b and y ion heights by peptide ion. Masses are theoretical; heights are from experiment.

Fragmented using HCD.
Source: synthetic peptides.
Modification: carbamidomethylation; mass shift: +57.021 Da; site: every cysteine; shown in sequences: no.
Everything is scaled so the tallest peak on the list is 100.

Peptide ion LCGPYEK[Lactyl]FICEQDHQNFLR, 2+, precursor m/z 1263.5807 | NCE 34
175.119	28	y1
288.203	15	y2
331.143	8	b3
435.271	13	y3
549.314	25	y4
677.373	36	y5
814.432	100	y6
929.459	24	y7
1057.517	22	y8
1186.560	21	y9

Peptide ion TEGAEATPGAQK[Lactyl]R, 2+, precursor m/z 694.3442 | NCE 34
175.119	8	y1
231.098	14	b2
288.119	19	b3
359.156	8	b4
364.706	6	y6++
375.235	2	y2
415.230	1	y7++
488.199	3	b5
503.294	2	y3
559.236	1	b6
574.331	2	y4
631.352	6	y5
660.284	1	b7
728.405	100	y6
829.453	28	y7
900.490	29	y8
1029.532	22	y9
1100.569	5	y10
1157.591	20	y11

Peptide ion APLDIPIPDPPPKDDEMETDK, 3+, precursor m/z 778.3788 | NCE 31
147.113	14	y1
169.097	19	b2
282.181	9	b3
363.187	7	y3
397.208	25	b4
510.292	22	b5
555.735	1	y9++
604.261	15	y10++
623.271	16	y5
652.787	29	y11++
701.314	100	y12++
720.429	2	b7
752.313	2	y6
807.354	14	y14++
863.896	4	y15++
867.340	3	y7
912.422	1	y16++
932.509	12	b9
968.964	1	y17++
1026.478	1	y18++
1029.562	2	b10
1110.462	2	y9
1207.515	9	y10
1304.568	3	y11
1401.620	22	y12

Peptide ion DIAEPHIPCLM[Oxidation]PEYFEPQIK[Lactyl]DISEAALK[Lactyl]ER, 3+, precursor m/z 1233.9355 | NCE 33
175.119	33	y1
229.118	31	b2
300.155	31	b3
617.362	32	y4
776.394	39	b7
975.511	100	y8
1088.595	43	y9
1203.622	86	y10
1403.738	83	y11
1741.933	47	y14

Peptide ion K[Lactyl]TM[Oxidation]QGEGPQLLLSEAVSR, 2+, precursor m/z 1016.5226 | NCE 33
175.119	15	y1
262.151	26	y2
302.171	23	b2
361.219	14	y3
432.257	27	y4
449.206	16	b3
561.299	16	y5
577.265	10	b4
606.851	2	y11++
634.286	6	b5
648.331	61	y6
761.415	49	y7
763.329	5	b6
792.423	2	y15++
820.351	4	b7
865.941	2	y16++
874.499	49	y8
987.583	27	y9
1045.462	4	b9
1115.642	6	y10
1158.546	3	b10
1212.695	57	y11
1269.716	100	y12
1398.759	27	y13
1455.780	56	y14
1583.839	24	y15
1730.874	3	y16

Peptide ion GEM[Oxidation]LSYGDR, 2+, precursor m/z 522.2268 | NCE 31
175.119	45	y1
187.071	35	b2
290.146	10	y2
299.135	2	y5++
334.107	39	b3
347.167	23	y3
355.677	2	y6++
429.195	6	y7++
447.191	2	b4
510.231	38	y4
534.223	1	b5
597.263	100	y5
710.347	65	y6
857.382	12	y7

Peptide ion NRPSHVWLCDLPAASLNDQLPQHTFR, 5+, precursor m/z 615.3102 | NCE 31
175.119	34	y1
271.151	12	b2
280.651	1	y4++
293.152	1	b7+++
296.651	3	b5++
322.187	8	y2
346.185	8	b6++
393.206	13	y6++
423.235	8	y3
439.225	16	b7++
449.748	15	y7++
460.228	1	b11+++
495.767	17	b8++
513.778	11	y8++
533.274	3	y14+++
560.294	5	y4
565.625	14	y15+++
571.291	24	y9++
575.782	16	b9++
592.295	9	b5
628.313	30	y10++
633.296	100	b10++
684.855	8	y11++
688.353	2	y5
689.838	24	b11++
691.363	28	b6
725.685	1	b19+++
728.371	12	y12++
738.364	5	b12++
763.889	10	y13++
773.883	10	b13++
785.405	67	y6
799.408	10	y14++
847.934	20	y15++
852.917	4	b15++
877.443	2	b7
898.489	20	y7
902.447	2	y23+++
904.476	2	y16++
990.527	6	b8
1141.575	2	y9
1255.618	5	y10
1265.584	2	b10
1378.668	1	b11

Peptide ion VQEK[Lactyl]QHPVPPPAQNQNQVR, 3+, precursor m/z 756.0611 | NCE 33
175.119	11	y1
228.134	21	b2
274.187	3	y2
357.177	5	b3
402.246	3	y3
411.709	6	b6++
443.728	1	y7++
460.235	7	b7++
479.247	1	y8++
509.769	14	b8++
516.289	8	y4
527.773	22	y9++
557.293	6	b4
558.296	6	b9++
576.299	100	y10++
606.822	5	b10++
624.826	99	y11++
644.347	10	y5
655.349	2	b11++
685.352	6	b5
758.390	27	y6
791.416	19	y14++
822.410	34	b6
886.449	21	y7
919.463	19	b7
955.503	3	y16++
957.486	22	y8
1018.532	59	b8
1020.024	10	y17++
1054.539	78	y9
1084.054	1	y18++
1115.584	3	b9
1151.592	40	y10
1248.644	53	y11
1347.713	2	y12
1380.727	2	b12
1444.766	15	y13
1508.786	1	b13
1581.824	1	y14